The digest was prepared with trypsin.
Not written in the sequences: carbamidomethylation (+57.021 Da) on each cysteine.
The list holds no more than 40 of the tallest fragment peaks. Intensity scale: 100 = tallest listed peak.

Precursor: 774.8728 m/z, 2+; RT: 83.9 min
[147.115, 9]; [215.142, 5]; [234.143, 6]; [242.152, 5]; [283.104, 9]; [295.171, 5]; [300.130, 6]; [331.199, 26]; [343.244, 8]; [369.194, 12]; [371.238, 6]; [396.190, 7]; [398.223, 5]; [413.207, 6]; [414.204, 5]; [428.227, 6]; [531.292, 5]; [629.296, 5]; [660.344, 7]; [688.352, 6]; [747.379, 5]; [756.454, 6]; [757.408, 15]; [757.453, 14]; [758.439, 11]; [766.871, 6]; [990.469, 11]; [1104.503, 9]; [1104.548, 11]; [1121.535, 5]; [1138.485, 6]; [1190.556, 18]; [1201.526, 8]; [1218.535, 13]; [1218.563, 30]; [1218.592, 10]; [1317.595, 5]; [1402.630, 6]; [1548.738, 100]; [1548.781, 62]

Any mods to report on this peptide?
No, none.

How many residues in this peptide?
14 residues.

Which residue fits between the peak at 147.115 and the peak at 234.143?
Observed 87.028, residue mass 87.032, matched to serine (S).

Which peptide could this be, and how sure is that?
1. TLREGMSQSNNPSK, probability 0.99

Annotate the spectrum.
y1 (147.12); y2 (234.14); y3 (331.20); b2 (215.14); b3 (371.24); b6 (688.35); b9 (990.47); b10 (1104.50); b11 (1218.56); b13 (1402.63); y4-NH3 (428.23); y6-NH3 (629.30); y12-NH3 (1317.60); b11-NH3 (1201.53); a3 (343.24); a6 (660.34); a11 (1190.56); precursor (1548.74)

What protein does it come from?
Urease subunit beta (ureB, P69996, Helicobacter pylori), residues 50 to 63.

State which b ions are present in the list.
b2, b3, b6, b9, b10, b11 and b13.

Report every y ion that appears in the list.
y1, y2 and y3.

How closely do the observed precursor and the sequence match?
We calculate m/z 774.8754, so the error is -3.3 ppm.